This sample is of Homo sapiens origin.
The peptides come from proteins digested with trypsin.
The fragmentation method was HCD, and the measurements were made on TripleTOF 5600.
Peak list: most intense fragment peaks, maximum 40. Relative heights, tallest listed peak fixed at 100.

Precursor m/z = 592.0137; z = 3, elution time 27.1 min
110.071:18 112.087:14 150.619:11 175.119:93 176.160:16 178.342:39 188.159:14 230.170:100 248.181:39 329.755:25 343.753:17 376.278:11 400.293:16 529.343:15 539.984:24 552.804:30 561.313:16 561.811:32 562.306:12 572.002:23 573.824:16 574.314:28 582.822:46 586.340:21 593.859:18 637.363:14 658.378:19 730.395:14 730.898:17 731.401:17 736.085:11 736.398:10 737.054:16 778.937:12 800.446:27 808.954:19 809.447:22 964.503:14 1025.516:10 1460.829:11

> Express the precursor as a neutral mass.
It is 1773.019 Da, since (m/z − 1.00728) × 3 gives that value.

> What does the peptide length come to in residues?
The peptide has 10 residues.

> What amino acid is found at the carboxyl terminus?
Arginine (R).

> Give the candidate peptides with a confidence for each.
1. (tmt)-K(tmt)VLEEEEQRR [99%]

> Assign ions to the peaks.
112.09 (imm(R-NH3)), 175.12 (y1), 230.17 (cleaved tag), 343.75 (b2++), 400.29 (b3++), 529.34 (b5++), 586.34 (p-NH3+++), 593.86 (b6++), 658.38 (b7++)

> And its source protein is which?
Caldesmon (CALD1, Q05682), residues 577 to 586.

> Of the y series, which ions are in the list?
y1.

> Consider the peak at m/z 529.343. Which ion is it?
The peak at m/z 529.343 is assigned to b5++, which represents the first 5 residues (KVLEE), charge 2+.

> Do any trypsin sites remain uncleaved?
Count: 2. Location: after K1 and R9.